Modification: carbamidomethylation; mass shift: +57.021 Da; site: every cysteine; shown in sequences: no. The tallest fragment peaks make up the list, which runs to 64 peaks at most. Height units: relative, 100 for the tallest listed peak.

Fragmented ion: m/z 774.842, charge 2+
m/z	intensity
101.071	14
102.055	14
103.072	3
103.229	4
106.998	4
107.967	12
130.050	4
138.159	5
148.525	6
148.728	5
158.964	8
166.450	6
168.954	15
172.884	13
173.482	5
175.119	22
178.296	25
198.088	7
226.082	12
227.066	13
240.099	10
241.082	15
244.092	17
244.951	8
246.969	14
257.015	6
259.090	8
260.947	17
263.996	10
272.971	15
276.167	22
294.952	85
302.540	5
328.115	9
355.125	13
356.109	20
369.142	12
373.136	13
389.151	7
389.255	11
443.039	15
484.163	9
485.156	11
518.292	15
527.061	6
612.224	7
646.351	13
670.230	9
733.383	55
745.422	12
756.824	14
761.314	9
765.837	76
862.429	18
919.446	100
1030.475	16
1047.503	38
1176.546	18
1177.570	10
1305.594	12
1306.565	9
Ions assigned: y1 = 175.119 | y2 = 276.167 | y3 = 389.255 | y4 = 518.292 | y5 = 646.351 | y6 = 733.383 | y7 = 862.429 | y8 = 919.446 | y9 = 1047.503 | y10 = 1176.546 | y11 = 1305.594 | b2 = 244.092 | b3 = 373.136 | y9-NH3 = 1030.475 | b2-H2O = 226.082 | b2-NH3 = 227.066 | b3-H2O = 355.125 | b3-NH3 = 356.109 | b4-H2O = 484.163 | b4-NH3 = 485.156 | b5-H2O = 612.224 | b6-NH3 = 670.230 | a1 = 101.071 | p-H2O^2 = 765.837 | internal EE-H2O = 241.082 | internal EE = 259.090 | imm. E = 102.055
Sequences that fit: {"QDEEQGESQEITR": 0.99}
Modified residues: none
Calculated monoisotopic mass: 1547.6700 Da
Matched intensity: 60%
Cleavages seen: 11 of 12
Species: Xenopus laevis
Neutral mass: 1547.669 Da

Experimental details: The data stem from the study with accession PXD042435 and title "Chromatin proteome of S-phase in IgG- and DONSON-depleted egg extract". The sample was prepared from Xenopus laevis. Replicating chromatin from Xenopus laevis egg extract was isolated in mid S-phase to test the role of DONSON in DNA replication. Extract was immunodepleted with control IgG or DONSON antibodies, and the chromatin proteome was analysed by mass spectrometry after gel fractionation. Recorded for this sample: material: egg extract replicating chromatin; fraction: band 03. Proteolytic enzyme: trypsin. The peptides were measured on Orbitrap Fusion Lumos.